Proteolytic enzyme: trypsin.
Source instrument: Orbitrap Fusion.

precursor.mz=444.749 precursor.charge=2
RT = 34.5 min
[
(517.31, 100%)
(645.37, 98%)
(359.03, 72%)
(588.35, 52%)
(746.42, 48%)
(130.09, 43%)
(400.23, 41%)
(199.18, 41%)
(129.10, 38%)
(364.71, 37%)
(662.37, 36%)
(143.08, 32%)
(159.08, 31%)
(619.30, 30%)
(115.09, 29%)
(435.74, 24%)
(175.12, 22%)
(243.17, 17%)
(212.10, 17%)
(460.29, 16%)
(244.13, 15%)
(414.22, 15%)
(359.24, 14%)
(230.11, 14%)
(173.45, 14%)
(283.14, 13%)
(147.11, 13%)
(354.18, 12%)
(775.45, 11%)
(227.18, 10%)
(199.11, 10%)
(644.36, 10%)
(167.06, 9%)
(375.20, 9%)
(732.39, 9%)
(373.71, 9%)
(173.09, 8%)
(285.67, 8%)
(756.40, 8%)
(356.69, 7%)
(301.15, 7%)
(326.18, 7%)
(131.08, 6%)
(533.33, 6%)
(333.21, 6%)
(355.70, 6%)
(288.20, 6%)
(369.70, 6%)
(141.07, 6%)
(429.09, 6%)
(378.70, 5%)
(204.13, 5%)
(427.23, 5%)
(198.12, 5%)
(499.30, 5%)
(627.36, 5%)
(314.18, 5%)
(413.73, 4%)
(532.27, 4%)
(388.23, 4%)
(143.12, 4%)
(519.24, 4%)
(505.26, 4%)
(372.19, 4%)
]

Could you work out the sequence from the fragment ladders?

The precursor ion (m/z 444.749, charge 2+) has a neutral mass of 887.483 Da.

y ladder from the C-terminus, baseline water + proton = 19.018:
y1 175.12: +156.10 = R
y2 288.20: +113.08 = L/I
y3 359.24: +71.04 = A
y4 460.29: +101.05 = T
y5 517.31: +57.02 = G
y6 588.35: +71.04 = A
y7 645.37: +57.02 = G
y8 746.42: +101.05 = T
Gap between the last y ion and the whole peptide (MH+): 142.07 = tentatively A + A

b ladder as read from the N-terminus, with a proton (1.007) as the base:
b2 143.08: +142.07 = tentatively A + A
b3 244.13: +101.05 = T
b4 301.15: +57.02 = G
b5 372.19: +71.04 = A

Reading, N- to C-terminus: [142.07 Da]TGAGTALR (unresolved stretches are given as masses). L is written for L/I.

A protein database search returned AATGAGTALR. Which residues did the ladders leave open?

- AA: calculated 142.074, observed 142.07
Total: 887.482 Da calculated, 887.483 Da from the precursor.

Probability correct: 99%
What each peak is:
| m/z | ion |
|---|---|
| 115.09 | a2 |
| 131.08 | int TG-CO |
| 141.07 | int TG-H2O |
| 143.08 | b2 |
| 159.08 | int TG |
| 173.09 | int AT |
| 175.12 | y1 |
| 212.10 | int ATG-H2O |
| 230.11 | int ATG |
| 244.13 | b3 |
| 283.14 | b4-H2O |
| 285.67 | y6-H2O++ |
| 288.20 | y2 |
| 301.15 | b4 |
| 314.18 | y7-H2O++ |
| 354.18 | b5-H2O |
| 359.24 | y3 |
| 364.71 | y8-H2O++ |
| 372.19 | b5 |
| 373.71 | y8++ |
| 400.23 | y9-H2O++ |
| 435.74 | prec-H2O++ |
| 460.29 | y4 |
| 499.30 | y5-H2O |
| 517.31 | y5 |
| 588.35 | y6 |
| 627.36 | y7-H2O |
| 645.37 | y7 |
| 746.42 | y8 |